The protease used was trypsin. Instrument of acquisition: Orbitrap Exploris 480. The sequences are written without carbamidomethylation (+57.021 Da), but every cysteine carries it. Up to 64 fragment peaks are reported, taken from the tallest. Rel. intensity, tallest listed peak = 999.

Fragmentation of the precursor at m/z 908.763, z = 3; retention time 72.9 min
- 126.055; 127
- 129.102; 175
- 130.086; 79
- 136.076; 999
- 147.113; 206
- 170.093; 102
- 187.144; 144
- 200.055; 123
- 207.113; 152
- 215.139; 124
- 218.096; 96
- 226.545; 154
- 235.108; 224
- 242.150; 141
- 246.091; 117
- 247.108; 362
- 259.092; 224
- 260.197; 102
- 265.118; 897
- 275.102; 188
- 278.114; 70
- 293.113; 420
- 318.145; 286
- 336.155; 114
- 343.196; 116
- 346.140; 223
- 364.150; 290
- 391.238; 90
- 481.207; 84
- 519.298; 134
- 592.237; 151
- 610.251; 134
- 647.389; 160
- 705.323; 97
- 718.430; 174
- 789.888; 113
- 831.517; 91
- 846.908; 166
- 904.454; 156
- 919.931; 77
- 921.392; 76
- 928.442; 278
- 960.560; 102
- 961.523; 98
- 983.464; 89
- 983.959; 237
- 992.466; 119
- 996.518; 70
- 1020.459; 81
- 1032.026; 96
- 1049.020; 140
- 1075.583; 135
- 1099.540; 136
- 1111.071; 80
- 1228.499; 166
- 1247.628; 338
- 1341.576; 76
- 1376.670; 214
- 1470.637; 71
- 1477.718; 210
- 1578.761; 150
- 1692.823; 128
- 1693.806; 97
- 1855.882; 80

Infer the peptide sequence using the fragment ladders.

A neutral mass of 2723.267 Da follows from the precursor at m/z 908.763 with charge 3+.

y series, read from the C-terminus, beginning at water plus a proton (19.018):
y1 147.113: +128.095 = K
y2 260.197: +113.084 = L/I
y3 391.238: +131.041 = M
y4 519.298: +128.060 = Q
y5 647.389: +128.091 = K
y6 718.430: +71.041 = A
y7 831.517: +113.087 = L/I
y8 960.560: +129.043 = E
y9 1075.583: +115.023 = D
y11 1247.628: +172.045 = a gap consistent with D + G
y12 1376.670: +129.042 = E
y13 1477.718: +101.048 = T
y14 1578.761: +101.043 = T
y15 1692.823: +114.062 = N
y16 1855.882: +163.059 = Y
From the final y ion to the whole peptide (MH+): 868.39 = a gap (residues unknown)

The b ions, taken from the N-terminus, build up from a proton (1.007):
b2 293.113: +292.106 = a gap consistent with E + Y
b3 364.150: +71.037 = A

Joining the ladders at b 364.150 and y 1855.882: 505.25 = a gap (residues unknown)

Together the steps give <292.106>A<505.25>YNTTE<172.045>DELAKQMLK, with each open stretch written as its mass. Leu and Ile weigh the same, so both are written L.

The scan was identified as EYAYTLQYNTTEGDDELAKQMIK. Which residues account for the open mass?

The gap of 292.106 is EY, calculated 292.106.
The gap of 505.25 is YTLQ, calculated 505.254.
The gap of 172.045 is GD, calculated 172.048.
The whole peptide comes to 2723.264 Da, against 2723.267 measured.

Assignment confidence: 0.99
Identified fragments:
imm Y: 136.076
a2: 265.118
b2: 293.113
y11: 1247.628
b3: 364.150
y16^2+: 928.442
y17-NH3^2+: 983.959
internal-YA: 235.108
b3-H2O: 346.140
y12: 1376.670
y13: 1477.718
y1: 147.113
b2-H2O: 275.102
y1-H2O: 129.102
y6: 718.430
y15^2+: 846.908
y5: 647.389
internal-YA-CO: 207.113
y14: 1578.761
internal-TL-CO: 187.144
internal-LQ: 242.150
y18^2+: 1049.020
y19^2+: 1099.540
y9: 1075.583
y4: 519.298
b5-H2O: 610.251
y15: 1692.823
internal-TL: 215.139
y17^2+: 992.466
internal-TLQ: 343.196
a3: 336.155
y14^2+: 789.888
y8: 960.560
y2: 260.197
y7: 831.517
y3: 391.238
y17-H2O^2+: 983.464
y16: 1855.882
y1-NH3: 130.086
y16-NH3^2+: 919.931
internal-YN: 278.114